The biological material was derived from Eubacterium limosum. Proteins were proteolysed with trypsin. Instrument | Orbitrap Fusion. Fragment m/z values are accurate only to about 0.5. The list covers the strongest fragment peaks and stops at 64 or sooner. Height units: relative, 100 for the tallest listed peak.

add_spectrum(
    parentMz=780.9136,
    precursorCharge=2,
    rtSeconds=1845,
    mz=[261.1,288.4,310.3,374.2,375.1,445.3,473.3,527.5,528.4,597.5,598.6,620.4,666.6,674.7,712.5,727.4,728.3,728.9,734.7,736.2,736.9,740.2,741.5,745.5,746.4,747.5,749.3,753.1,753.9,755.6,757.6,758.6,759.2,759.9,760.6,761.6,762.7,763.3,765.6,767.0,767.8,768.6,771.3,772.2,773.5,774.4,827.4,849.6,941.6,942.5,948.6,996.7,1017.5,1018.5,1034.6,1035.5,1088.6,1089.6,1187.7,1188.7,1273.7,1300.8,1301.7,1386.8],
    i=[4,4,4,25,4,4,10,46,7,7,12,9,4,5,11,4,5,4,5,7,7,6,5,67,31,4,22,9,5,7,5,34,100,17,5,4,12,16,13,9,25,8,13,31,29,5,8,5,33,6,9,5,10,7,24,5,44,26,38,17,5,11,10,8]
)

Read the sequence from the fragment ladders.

The neutral mass of the precursor (m/z 780.9136, 2+) is 1559.813 Da.

Take water plus a proton (19.018) as the start and read the y series from the C-terminus:
y2 288.4: +269.4 = tentatively L/I + R, order unknown
y(n) 527.5: +239.1 = a gap, left open
y(n) 598.6: +71.1 = A
y(n) 712.5: +113.9 = N
y(n) 827.4: +114.9 = D
y(n) 941.6: +114.2 = N
y(n) 1088.6: +147.0 = F
y(n) 1187.7: +99.1 = V
y(n) 1300.8: +113.1 = L/I
Mass difference, last y ion to MH+: 260.0 = tentatively E + M, or F + L/I, or L/I + M(+15.99), or P + Y, order unknown

In the b series, reading runs from the N-terminus and begins at a proton (1.007):
b2 261.1: +260.1 = tentatively E + M, or F + L/I, or L/I + M(+15.99), or P + Y, order unknown
b3 374.2: +113.1 = L/I
b4 473.3: +99.1 = V
b5 620.4: +147.1 = F
b7 849.6: +229.2 = tentatively D + N, or K/Q + T, order unknown
b9 1034.6: +185.0 = tentatively A + N, or G + K/Q, order unknown
b(n) 1273.7: +239.1 = a gap, left open
b(n) 1386.8: +113.1 = L/I
MH+ - H2O - last b ion: 156.0 = R

These steps get as far as [260.1 Da]LVFNDNA[239.1 Da]LR, leaving the gaps open. Read L as L or I.

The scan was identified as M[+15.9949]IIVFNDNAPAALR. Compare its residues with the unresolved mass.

M[+15.9949]I weighs 260.119, for the gap of 260.1.
PAA weighs 239.127, for the gap of 239.1.
Peptide mass: 1559.813 Da (calculated).

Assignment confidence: 99%
Peaks accounted for:
261.1  b2
288.4  y2
374.2  b3
375.1  b3 isotope
445.3  a4
473.3  b4
527.5  y5
528.4  y5 isotope
598.6  y6
620.4  b5
712.5  y7
772.2  precursor-H2O++
827.4  y8
849.6  b7
941.6  y9
942.5  y9 isotope
1017.5  b9-NH3
1018.5  b9-NH3 isotope
1034.6  b9
1035.5  b9 isotope
1088.6  y10
1089.6  y10 isotope
1187.7  y11
1188.7  y11 isotope
1273.7  b12
1300.8  y12
1301.7  y12 isotope
1386.8  b13